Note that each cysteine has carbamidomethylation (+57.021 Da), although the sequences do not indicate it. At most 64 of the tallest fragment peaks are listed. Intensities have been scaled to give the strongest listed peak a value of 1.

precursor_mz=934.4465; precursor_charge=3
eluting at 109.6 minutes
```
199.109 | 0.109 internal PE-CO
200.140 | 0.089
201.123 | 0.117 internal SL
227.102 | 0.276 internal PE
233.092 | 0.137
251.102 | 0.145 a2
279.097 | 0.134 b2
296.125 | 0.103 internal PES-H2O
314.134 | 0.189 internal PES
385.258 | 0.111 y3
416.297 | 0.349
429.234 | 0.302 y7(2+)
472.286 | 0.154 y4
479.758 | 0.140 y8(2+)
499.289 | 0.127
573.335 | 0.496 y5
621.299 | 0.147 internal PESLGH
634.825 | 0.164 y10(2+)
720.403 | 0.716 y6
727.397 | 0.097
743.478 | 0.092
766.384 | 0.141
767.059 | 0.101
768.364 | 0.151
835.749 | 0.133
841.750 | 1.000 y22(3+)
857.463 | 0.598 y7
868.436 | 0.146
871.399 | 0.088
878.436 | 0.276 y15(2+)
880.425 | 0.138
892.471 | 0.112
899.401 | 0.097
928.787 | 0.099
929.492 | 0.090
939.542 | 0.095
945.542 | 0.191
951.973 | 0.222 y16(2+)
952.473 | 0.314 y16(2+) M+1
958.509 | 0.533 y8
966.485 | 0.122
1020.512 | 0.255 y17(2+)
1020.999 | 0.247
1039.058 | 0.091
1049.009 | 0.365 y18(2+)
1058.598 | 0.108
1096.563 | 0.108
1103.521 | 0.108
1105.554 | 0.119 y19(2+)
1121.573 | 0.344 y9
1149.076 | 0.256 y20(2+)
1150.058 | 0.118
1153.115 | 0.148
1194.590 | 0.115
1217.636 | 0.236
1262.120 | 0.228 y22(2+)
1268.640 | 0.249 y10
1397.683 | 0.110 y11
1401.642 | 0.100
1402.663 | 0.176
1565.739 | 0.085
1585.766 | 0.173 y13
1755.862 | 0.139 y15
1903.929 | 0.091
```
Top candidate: YDPESLGHFGLSTEFYTHFTSPIR (confidence 99%)
PTMs: none
Formula: C130H181N31O39
Precursor error: +1.6 ppm
Share of listed intensity explained: 66%
Protein's organism: Bacillus atrophaeus

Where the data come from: The sample was sourced from Bacillus atrophaeus ATCC 9372. Conditions of this sample: strain: ATCC 9372; material: spores; extract: SDS-PAGE single band, trypsin digest. The digest was prepared with trypsin. Acquisition instrument: Q Exactive HF.